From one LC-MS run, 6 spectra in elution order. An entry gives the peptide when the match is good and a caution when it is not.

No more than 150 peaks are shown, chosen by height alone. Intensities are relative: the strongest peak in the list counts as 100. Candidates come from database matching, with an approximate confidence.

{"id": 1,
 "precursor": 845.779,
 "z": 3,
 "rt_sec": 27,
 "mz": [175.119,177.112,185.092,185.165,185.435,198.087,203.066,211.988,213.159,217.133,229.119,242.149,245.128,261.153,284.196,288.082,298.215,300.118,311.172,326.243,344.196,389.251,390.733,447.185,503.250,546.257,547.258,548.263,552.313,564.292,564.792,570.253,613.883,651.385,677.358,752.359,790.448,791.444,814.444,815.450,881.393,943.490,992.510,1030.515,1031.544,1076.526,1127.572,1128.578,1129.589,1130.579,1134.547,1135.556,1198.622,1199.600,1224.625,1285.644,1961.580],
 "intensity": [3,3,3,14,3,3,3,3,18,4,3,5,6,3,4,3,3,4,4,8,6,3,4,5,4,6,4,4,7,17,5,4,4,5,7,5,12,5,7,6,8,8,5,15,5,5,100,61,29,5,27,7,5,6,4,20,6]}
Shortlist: {"SDPFIGLYLLQSAPSEYVYTLR as its M+3 isotope": 0.99}
Calculated mass: 2531.2948 Da | Explained intensity: 61% | Residues the ladder does not order: S1-D2, I5-Q11, T20-L21
Interpreted peaks: 175.119 (y1) | 185.092 (internal-PS) | 203.066 (b2) | 217.133 (internal-PF-CO) | 242.149 (internal-LQ) | 245.128 (internal-PF) | 284.196 (internal-IGL) | 300.118 (b3) | 389.251 (y3) | 447.185 (b4) | 552.313 (y4) | 564.292 (y9^2) | 564.792 (y9^2 isotope) | 651.385 (y5) | 814.444 (y6) | 815.450 (y6 isotope) | 943.490 (y7) | 1030.515 (y8) | 1127.572 (y9) | 1128.578 (y9 isotope) | 1129.589 (y9 2nd isotope) | 1198.622 (y10) | 1285.644 (y11)

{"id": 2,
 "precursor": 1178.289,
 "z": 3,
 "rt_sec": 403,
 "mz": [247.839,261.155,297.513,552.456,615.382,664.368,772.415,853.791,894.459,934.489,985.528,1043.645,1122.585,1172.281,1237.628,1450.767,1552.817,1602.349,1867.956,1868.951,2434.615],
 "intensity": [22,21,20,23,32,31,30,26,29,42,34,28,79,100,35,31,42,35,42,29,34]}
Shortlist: {"ESLVSAGHLLDISQITPIDSEHFGLWALLQNK as its M+1 isotope": 0.45, "ESLVSAGHLLDISQ(deam)ITPIDSEHFGLWALLQNK": 0.10}
The 1 Da shift has two readings: isotope or deamidation.
Interpreted peaks under the best match: 261.155 (y2) | 615.382 (y5) | 894.459 (b9) | 934.489 (y16^2) | 1122.585 (b11) | 1172.281 (parent-NH3^3) | 1450.767 (b14) | 1867.956 (y16) | 1868.951 (y16 isotope)

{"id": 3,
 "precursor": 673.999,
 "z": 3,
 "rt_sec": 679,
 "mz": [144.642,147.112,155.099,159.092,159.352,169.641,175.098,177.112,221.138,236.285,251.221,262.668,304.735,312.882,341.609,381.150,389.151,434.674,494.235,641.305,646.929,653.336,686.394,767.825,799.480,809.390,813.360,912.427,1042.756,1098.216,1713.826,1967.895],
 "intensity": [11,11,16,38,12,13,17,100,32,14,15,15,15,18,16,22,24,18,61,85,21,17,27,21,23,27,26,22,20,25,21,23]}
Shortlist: {"(cam)-AHDLFPALWVC(cam)DLFMK": 0.70}
Interpreted peaks: 147.112 (y1) | 159.092 (imm. W) | 381.150 (b3) | 494.235 (b4) | 641.305 (b5) | 653.336 (y5) | 809.390 (b7) | 813.360 (y6) | 912.427 (y7)

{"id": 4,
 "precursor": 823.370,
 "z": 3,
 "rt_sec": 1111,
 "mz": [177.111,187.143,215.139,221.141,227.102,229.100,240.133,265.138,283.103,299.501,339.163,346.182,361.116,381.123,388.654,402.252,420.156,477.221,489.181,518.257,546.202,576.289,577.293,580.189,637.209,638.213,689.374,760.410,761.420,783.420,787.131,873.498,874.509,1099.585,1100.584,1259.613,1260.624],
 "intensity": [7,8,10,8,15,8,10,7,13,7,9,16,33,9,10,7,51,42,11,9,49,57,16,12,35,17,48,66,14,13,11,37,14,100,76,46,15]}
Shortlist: {"C(pyrocam)IYC(cam)GLC(cam)AEVC(cam)PELAIVMGNR": 0.70}
Interpreted peaks: 227.102 (internal-PE) | 229.100 (a2) | 346.182 (y3) | 361.116 (internal-C(cam)AE) | 381.123 (internal-YC(cam)G) | 420.156 (b3) | 477.221 (y4) | 576.289 (y5) | 577.293 (y5 isotope) | 580.189 (b4) | 637.209 (b5) | 638.213 (b5 isotope) | 689.374 (y6) | 760.410 (y7) | 761.420 (y7 isotope) | 873.498 (y8) | 874.509 (y8 isotope) | 1099.585 (y10) | 1100.584 (y10 isotope) | 1259.613 (y11) | 1260.624 (y11 isotope)

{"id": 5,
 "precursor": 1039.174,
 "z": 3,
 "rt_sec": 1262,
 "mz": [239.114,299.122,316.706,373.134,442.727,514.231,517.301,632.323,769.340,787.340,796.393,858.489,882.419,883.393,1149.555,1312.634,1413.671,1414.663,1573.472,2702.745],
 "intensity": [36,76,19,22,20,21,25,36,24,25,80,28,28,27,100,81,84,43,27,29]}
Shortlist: {"ISVDNEEIPIM(ox)DGSALTYC(cam)MLLDEAGIK as its M+2 isotope": 0.90}
Calculated mass: 3112.4654 Da | Explained intensity: 63% | Residues the ladder does not order: I1-E7, I8-L16, C19-M20, E24-K28
Interpreted peaks: 373.134 (internal-NEE) | 517.301 (y5) | 632.323 (y6) | 769.340 (b7-H2O) | 787.340 (b7) | 858.489 (y8) | 882.419 (b8-H2O) | 883.393 (b8-NH3) | 1149.555 (y10) | 1312.634 (y11) | 1413.671 (y12) | 1414.663 (y12 isotope)

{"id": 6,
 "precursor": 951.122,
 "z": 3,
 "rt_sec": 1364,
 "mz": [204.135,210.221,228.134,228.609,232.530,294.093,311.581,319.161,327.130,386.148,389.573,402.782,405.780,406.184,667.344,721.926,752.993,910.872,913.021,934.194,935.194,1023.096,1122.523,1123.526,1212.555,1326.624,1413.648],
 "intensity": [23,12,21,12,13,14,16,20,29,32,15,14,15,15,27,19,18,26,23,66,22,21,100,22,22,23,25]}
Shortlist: {"INPNDLPDFDALISGFPC(cam)QAFSIN(deam)GK": 0.90}
Calculated mass: 2850.3534 Da | Explained intensity: 52% | Residues the ladder does not order: I1-N2, P3-L6, P7-A11, G15-F16, P17-I23, G25-K26
Interpreted peaks: 204.135 (y2) | 228.134 (b2) | 319.161 (y3) | 327.130 (internal-PND) | 386.148 (internal-PC(cam)Q) | 667.344 (b6) | 1122.523 (y10) | 1123.526 (y10 isotope) | 1212.555 (b11) | 1326.624 (y12) | 1413.648 (y13)

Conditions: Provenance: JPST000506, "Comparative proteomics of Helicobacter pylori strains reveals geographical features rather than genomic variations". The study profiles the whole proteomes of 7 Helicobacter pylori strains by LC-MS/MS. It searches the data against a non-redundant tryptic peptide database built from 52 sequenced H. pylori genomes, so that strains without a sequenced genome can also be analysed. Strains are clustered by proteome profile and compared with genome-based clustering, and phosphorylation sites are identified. Sample details: organism: Helicobacter pylori. Proteins were subjected to digestion with trypsin.